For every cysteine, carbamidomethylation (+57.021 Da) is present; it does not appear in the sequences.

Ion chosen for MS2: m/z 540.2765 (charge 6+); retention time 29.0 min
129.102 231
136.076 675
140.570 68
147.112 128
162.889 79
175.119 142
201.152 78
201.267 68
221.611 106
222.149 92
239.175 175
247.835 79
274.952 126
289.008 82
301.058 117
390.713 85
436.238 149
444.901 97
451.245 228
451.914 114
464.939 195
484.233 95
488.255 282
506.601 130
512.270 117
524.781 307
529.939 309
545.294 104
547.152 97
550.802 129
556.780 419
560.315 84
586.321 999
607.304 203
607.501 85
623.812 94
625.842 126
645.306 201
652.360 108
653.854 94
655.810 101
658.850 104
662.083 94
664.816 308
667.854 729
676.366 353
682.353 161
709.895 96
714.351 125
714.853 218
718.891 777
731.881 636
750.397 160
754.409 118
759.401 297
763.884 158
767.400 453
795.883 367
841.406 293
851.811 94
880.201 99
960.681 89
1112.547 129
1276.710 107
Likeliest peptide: HRIVGIHTEGAYQAIYVDTPGLHM(ox)EEKR
Certainty: fairly confident
Molecular formula: C142H222N42O43S
Backbone bonds with an ion: 11 of 27
Protein match: GTPase Era (era, P58070)
Position in protein: 45-72
Organism: Escherichia coli
Explained peaks: 136.076 = imm Y, 175.119 = y1, 488.255 = b13^3, 524.781 = y9-64^2, 550.802 = b10^2, 556.780 = y9^2, 586.321 = b11^2, 607.304 = y10^2, 655.810 = y11-18^2, 658.850 = b12-18^2, 664.816 = y11^2, 667.854 = b12^2, 682.353 = y12-64^2, 714.351 = y12^2, 731.881 = b13^2, 763.884 = y13-64^2, 767.400 = b14^2, 795.883 = y13^2, 1112.547 = y9

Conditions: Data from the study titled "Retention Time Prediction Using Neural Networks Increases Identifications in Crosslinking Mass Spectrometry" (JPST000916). The analysed material came from Escherichia coli. Sample details: material: Fanconi anaemia monoubiquitin ligase complex; extract: SCX fractionation; fraction: SCX 25 to 28. Peptides were generated by digestion with trypsin. The data come from Q Exactive.